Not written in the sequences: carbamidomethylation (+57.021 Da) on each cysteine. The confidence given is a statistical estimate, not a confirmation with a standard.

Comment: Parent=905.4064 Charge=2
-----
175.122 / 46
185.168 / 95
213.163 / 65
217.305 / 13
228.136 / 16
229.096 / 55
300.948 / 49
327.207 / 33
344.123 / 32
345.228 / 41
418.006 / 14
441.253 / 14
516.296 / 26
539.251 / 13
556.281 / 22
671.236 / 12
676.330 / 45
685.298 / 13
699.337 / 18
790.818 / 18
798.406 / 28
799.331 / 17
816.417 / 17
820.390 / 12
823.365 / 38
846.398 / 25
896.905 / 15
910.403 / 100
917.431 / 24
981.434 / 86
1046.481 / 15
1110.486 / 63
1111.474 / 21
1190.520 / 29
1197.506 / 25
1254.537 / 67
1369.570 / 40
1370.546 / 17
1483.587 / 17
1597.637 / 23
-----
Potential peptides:
- VINNDGSEASM(+15.99)CGNGLR 99%
Molecular formula: C69H116N24O29S2
Calculated monoisotopic mass: 1808.7781 Da
Precursor mass error: +11.1 ppm
Bond coverage: 13 of 16
Protein: Diaminopimelate epimerase (dapF, A0AAW9K2Y6)
Residues: 72-88
Order taken from the database: V1-I2, G13-N14, G15-L16
Fragment ions:
175.122,y1
185.168,a2
213.163,b2
228.136,int IN
229.096,int NN
327.207,b3
344.123,int NND
345.228,y3
441.253,b4
516.296,y5
539.251,b5-NH3
556.281,b5
676.330,y6
685.298,y13^2
790.818,y15-NH3^2
799.331,y15^2
823.365,y7
846.398,y8-CH4SO
896.905,precursor-NH3^2
910.403,y8
981.434,y9
1046.481,y10-CH4SO
1110.486,y10
1197.506,y11
1254.537,y12
1369.570,y13
1483.587,y14
1597.637,y15

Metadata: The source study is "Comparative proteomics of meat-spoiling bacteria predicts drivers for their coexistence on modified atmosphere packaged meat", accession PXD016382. The proteins had been digested by trypsin. Mass spectrometer: Q Exactive HF-X. Fragmentation method: HCD.